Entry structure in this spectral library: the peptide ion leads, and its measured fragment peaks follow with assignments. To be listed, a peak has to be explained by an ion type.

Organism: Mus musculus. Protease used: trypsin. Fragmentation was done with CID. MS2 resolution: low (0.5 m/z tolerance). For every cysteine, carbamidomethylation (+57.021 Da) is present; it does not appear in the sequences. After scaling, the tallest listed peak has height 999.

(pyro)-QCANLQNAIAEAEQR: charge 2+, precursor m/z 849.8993
* m/z 303.29 intensité 163 = y_2
* m/z 432.32 intensité 153 = y_3
* m/z 457.13 intensité 204 = b_4
* m/z 503.25 intensité 440 = y_4
* m/z 570.25 intensité 372 = b_5
* m/z 571.17 intensité 147 = b_5 M+1
* m/z 632.27 intensité 308 = y_5
* m/z 698.45 intensité 149 = b_6
* m/z 703.28 intensité 999 = y_6
* m/z 704.30 intensité 552 = y_6 M+1
* m/z 812.35 intensité 242 = b_7
* m/z 816.47 intensité 232 = y_7
* m/z 841.09 intensité 174 = precursor-H2O^2+
* m/z 883.50 intensité 611 = b_8
* m/z 884.52 intensité 181 = b_8 M+1
* m/z 996.53 intensité 668 = b_9
* m/z 997.46 intensité 257 = b_9 M+1
* m/z 1001.47 intensité 185 = y_9
* m/z 1129.59 intensité 205 = y_10
* m/z 1196.59 intensité 132 = b_11
* m/z 1267.56 intensité 158 = b_12
Probability correct: 99%

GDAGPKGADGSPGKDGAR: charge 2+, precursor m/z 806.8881
* m/z 303.20 intensité 380 = y_3
* m/z 526.31 intensité 160 = b_6
* m/z 656.91 intensité 207 = y_14^2+
* m/z 700.28 intensité 131 = y_7
* m/z 710.88 intensité 337 = b_17-H2O^2+
* m/z 720.98 intensité 703 = y_16^2+
* m/z 769.35 intensité 401 = b_9
* m/z 798.16 intensité 227 = precursor-H2O^2+
* m/z 844.45 intensité 999 = y_9
* m/z 845.34 intensité 415 = y_9 M+1
* m/z 896.33 intensité 71 = b_11-NH3
* m/z 959.52 intensité 108 = y_10
* m/z 1030.54 intensité 67 = y_11
* m/z 1087.52 intensité 345 = y_12
* m/z 1088.67 intensité 195 = y_12 M+1
* m/z 1310.65 intensité 229 = b_15
Probability correct: 99%